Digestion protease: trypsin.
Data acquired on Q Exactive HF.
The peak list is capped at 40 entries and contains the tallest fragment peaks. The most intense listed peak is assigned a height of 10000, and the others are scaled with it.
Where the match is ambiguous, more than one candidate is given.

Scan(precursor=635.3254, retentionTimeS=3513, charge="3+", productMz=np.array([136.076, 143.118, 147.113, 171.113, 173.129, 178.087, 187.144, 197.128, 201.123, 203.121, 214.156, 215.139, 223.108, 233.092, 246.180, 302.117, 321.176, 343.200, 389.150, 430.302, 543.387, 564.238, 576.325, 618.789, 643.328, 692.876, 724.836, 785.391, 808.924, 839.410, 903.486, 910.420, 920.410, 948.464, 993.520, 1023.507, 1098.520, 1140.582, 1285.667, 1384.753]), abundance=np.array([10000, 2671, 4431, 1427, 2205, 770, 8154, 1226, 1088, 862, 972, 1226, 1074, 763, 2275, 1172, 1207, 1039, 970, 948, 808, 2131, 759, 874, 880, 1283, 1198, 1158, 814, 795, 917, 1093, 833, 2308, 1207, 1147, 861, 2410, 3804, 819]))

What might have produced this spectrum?
  TIQLPDC(cam)KYSYTISSK | good, 90%

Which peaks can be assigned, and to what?
136.076  imm Y
147.113  y1
173.129  IS-CO internal
187.144  a2
197.128  b2-H2O
201.123  IS internal
215.139  b2
321.176  y3
343.200  b3
618.789  y10++
724.836  y12++
785.391  y7
948.464  y8
Likely interfering peptide: KFDGYDIALVK [z=2] - y2 246.180, y4 430.302, y5 543.387, y9 993.520, b9 1023.507